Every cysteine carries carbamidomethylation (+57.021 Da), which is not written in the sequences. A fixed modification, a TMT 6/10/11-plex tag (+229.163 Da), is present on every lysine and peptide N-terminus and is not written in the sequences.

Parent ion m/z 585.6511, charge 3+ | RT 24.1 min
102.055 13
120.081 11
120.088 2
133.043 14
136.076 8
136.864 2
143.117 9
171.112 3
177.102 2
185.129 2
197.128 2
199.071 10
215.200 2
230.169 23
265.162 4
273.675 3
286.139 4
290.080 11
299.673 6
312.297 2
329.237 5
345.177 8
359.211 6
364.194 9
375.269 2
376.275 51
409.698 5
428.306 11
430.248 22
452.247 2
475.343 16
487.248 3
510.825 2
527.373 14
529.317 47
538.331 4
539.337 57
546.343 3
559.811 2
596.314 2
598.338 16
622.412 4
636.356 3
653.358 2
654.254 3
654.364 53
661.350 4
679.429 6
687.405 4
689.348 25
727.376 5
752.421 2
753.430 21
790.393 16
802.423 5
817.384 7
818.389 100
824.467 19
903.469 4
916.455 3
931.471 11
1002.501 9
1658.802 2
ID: EAVCEIAVDYK (0.99)
PTMs: only the fixed ones | Molecular formula: C72[13C]8H129N15[15N]2O24S | Mass error: -0.7 ppm | Matched intensity: 73% | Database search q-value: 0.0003 | Neutral mass: 1753.931 Da | Order not shown by the fragments: none
Peaks accounted for:
m/z 102.055: immonium E
m/z 133.043: immonium C(cam)
m/z 136.076: immonium Y
m/z 143.117: int. AV-CO
m/z 171.112: int. AV
m/z 185.129: int. IA
m/z 230.169: whole tag
m/z 286.139: int. AVD
m/z 290.080: int. CE
m/z 359.211: b1+
m/z 376.275: y1+
m/z 430.248: b2+
m/z 529.317: b3+
m/z 539.337: y2+
m/z 636.356: y3-H2O+
m/z 654.364: y3+
m/z 661.350: a4+
m/z 689.348: b4+
m/z 753.430: y4+
m/z 790.393: a5+
m/z 818.389: b5+
m/z 824.467: y5+
m/z 931.471: b6+
m/z 1002.501: b7+

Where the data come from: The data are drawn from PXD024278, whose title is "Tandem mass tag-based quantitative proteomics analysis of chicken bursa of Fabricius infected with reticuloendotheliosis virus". The specimen is from Gallus gallus. Experimental condition: strain: specific-pathogen-free chicken; material: bursa of Fabricius; fraction: 5. Digested with trypsin. Run on Q Exactive Plus, fragmented with HCD.